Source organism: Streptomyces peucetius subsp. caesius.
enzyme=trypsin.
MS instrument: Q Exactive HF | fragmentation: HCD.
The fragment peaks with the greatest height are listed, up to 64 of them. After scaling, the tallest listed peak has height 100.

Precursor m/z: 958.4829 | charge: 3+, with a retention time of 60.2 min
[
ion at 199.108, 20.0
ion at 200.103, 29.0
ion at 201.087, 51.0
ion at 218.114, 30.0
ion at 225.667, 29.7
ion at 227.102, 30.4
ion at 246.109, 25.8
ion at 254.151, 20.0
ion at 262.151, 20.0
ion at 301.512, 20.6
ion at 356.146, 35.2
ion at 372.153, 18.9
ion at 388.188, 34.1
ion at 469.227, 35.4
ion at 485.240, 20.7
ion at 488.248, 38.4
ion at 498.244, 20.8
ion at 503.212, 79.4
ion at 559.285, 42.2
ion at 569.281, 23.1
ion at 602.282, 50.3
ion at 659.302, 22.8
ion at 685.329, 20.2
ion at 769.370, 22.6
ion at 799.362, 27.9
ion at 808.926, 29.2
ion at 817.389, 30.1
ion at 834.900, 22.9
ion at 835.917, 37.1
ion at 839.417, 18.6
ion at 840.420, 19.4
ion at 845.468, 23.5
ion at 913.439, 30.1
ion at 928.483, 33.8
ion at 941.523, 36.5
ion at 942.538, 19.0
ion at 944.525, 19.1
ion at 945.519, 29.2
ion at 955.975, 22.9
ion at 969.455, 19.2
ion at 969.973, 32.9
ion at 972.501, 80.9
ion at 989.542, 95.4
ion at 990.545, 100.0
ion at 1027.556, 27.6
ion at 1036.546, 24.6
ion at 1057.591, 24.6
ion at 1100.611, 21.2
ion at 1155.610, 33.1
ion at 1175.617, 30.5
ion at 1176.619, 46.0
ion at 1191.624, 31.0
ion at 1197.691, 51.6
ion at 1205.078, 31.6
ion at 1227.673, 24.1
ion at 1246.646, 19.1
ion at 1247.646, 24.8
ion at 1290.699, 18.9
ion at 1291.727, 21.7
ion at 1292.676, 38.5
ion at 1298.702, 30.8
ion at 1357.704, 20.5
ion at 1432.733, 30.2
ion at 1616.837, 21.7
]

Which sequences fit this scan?
[Gln->pyro-Glu]-QYLDVGTGIPTEPNLHQVAQAVAPESR - good, 90%

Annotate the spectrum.
262.15 → y2
488.25 → y4
559.29 → y5
928.48 → y9
1027.56 → y10
1155.61 → y11
1292.68 → y12
1616.84 → y15
808.93 → y15²⁺
972.50 → y18²⁺
388.19 → b3
503.21 → b4
602.28 → b5
659.30 → b6
840.42 → y8-NH3
799.36 → b8-H2O
913.44 → b9-NH3

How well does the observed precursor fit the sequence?
Calculated m/z 958.4858 implies an error of -3.0 ppm.

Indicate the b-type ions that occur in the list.
b3, b4, b5 and b6.